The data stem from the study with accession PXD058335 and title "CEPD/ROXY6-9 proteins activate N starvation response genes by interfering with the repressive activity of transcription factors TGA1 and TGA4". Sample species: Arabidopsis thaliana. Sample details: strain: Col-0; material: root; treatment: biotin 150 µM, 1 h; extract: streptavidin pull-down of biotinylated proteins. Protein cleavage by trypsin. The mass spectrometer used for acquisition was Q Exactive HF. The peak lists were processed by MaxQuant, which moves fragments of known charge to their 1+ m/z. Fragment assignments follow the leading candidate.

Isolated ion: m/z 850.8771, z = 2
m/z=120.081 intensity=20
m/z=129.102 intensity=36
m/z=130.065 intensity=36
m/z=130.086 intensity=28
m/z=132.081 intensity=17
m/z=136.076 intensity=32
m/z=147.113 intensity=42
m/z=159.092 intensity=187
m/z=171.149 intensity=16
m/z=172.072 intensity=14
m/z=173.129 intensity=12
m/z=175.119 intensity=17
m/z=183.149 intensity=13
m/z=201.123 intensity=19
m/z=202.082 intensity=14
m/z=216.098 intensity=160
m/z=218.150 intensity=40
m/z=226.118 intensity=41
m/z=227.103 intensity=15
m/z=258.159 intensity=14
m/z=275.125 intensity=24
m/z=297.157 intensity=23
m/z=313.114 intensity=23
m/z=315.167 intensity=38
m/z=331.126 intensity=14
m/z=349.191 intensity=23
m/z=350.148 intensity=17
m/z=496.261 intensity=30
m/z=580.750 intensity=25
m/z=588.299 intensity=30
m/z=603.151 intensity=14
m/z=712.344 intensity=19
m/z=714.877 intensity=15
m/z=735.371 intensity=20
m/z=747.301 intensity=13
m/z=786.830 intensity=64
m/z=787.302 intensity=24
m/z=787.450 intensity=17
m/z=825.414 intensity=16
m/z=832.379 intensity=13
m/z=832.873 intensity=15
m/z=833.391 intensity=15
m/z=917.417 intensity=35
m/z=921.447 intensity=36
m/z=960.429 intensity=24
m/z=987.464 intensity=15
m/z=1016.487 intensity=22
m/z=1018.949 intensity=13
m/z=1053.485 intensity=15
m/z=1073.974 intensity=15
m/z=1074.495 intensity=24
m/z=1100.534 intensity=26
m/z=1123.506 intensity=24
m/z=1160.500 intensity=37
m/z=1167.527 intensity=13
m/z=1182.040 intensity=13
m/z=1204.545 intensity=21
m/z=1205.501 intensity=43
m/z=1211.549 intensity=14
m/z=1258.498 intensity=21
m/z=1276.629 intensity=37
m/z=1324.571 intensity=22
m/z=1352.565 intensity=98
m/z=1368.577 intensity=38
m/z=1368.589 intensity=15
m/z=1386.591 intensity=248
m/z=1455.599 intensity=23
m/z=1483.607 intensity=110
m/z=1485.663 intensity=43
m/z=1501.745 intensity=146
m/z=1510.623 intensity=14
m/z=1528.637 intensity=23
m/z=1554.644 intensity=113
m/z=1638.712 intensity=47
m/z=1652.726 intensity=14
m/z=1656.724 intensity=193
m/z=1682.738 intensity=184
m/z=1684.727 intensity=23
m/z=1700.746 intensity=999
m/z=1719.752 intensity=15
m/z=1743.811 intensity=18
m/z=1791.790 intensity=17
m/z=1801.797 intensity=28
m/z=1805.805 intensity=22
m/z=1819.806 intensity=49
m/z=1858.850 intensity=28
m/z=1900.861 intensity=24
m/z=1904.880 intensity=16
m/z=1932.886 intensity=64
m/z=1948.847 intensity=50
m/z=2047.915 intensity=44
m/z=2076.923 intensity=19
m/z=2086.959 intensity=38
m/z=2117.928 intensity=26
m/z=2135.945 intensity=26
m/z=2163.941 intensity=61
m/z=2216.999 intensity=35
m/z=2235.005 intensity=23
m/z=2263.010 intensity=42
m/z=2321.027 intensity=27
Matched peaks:
147.113	y1
218.150	y2
349.191	y3
496.261	y4
825.414	y7
1160.500	y10
580.750	y10++
1386.591	y12
1485.663	y13
216.098	b2
315.167	b3
1205.501	b11
1352.565	b12
1483.607	b13
1554.644	b14
129.102	y1-H2O
130.086	y1-NH3
201.123	y2-NH3
1368.577	y12-H2O
297.157	b3-H2O
1324.571	a12
1700.746	p
120.081	Imm-F
Possible identities:
  TNVPEPAELSEFMAK with a calcium ion in place of two protons (+37.947 Da); the site is not settled: 0.90